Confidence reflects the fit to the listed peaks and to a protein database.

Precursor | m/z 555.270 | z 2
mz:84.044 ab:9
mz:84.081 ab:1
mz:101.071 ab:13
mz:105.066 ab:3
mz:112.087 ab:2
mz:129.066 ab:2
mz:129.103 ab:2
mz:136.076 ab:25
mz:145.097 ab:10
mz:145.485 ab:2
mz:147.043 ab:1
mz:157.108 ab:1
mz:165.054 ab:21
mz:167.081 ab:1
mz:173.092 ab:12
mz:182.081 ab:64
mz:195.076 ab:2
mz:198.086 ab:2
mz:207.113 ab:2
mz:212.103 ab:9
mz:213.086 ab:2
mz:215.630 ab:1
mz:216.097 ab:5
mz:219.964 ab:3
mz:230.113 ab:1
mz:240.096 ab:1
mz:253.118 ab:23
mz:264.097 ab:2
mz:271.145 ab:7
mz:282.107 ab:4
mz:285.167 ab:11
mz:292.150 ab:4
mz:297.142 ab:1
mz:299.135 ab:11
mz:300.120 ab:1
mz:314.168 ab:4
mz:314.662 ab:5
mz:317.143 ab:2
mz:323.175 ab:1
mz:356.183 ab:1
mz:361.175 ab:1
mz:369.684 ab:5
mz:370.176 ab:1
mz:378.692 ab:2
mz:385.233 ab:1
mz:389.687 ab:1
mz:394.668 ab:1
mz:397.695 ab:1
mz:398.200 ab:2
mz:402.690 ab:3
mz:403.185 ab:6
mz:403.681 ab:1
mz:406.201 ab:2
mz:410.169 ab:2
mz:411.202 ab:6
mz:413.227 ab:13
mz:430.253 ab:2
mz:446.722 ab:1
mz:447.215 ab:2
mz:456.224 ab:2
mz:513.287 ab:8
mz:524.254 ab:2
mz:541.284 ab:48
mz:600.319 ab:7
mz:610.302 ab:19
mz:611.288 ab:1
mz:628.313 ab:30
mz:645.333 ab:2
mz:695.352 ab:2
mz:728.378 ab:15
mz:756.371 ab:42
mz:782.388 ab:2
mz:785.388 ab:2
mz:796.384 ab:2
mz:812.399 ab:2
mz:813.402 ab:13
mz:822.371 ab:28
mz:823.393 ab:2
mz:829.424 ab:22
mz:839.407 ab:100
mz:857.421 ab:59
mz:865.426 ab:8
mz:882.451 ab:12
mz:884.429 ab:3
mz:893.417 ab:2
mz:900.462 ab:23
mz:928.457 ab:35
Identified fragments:
mz,ion
182.081,y1
253.118,y2
285.167,b2
413.227,b3
541.284,b4
271.145,b4++
628.313,b5
314.662,b5++
756.371,b6
378.692,b6++
857.421,b7
928.457,b8
524.254,b4-NH3
610.302,b5-H2O
611.288,b5-NH3
369.684,b6-H2O++
370.176,b6-NH3++
839.407,b7-H2O
456.224,b8-NH3++
385.233,a3
513.287,a4
600.319,a5
728.378,a6
829.424,a7
900.462,a8
145.097,internal-TA-CO
173.092,internal-TA
198.086,internal-QS-H2O
212.103,internal-QT-H2O
216.097,internal-QS
230.113,internal-QT
299.135,internal-SQT-H2O
317.143,internal-SQT
84.044,immonium Q-NH3
101.071,immonium Q
112.087,immonium R-NH3
136.076,immonium Y
Likeliest peptide: RQQQSQTAY
Assignment confidence: 99%
Mods: none
Formula: C45H72N16O17
Matched intensity: 79%
Cleavages seen: 7 of 8
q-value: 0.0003
Observed mass: 1108.525 Da

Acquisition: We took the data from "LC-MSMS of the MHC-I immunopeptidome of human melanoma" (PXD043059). The sample material stems from Homo sapiens. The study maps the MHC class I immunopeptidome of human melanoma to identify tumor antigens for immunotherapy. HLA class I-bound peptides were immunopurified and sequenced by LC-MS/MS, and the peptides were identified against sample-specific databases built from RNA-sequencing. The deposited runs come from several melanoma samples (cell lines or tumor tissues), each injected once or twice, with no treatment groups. Digestion: none; peptides measured without protease treatment. Run on orbitrap.